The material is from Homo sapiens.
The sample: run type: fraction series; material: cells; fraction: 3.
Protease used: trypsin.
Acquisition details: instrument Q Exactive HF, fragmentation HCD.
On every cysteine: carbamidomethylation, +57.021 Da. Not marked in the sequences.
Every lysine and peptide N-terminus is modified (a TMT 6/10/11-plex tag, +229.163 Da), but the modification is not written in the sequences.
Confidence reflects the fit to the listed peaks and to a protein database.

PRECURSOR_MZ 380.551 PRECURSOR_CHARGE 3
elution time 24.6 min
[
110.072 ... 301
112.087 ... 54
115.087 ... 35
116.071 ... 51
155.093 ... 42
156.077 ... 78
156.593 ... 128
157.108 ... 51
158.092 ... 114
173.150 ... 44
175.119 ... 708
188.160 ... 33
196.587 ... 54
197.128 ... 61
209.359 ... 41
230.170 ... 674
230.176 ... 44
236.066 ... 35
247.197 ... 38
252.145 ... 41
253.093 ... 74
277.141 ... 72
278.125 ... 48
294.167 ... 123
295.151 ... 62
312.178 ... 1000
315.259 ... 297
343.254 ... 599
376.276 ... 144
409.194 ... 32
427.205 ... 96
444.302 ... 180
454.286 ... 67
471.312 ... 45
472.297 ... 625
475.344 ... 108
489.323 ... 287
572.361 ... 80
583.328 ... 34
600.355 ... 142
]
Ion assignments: y1 +R (175.119); y2 +H (312.178); y2^2 (156.593); y3 +D (427.205); b1 +L (343.254); b2 +E (472.297); b3 +Q (600.355); y1-H2O (157.108); y1-NH3 (158.092); y2-H2O (294.167); y2-NH3 (295.151); y3-H2O (409.194); b2-H2O (454.286); b3-NH3 (583.328); a1 (315.259); a2 (444.302); a3 (572.361); int. DH (253.093); imm H (110.072); imm R-NH3 (112.087); whole tag (230.170)
Rank 1: LEQLDHR
Conf.: 99%
Modified residues: only the fixed ones | Formula: C46[13C]4H83N14[15N]O15 | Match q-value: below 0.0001 | From protein: Negative elongation factor B (NELFB, Q8WX92) | Observed mass: 1138.631 Da | Order not shown by the fragments: none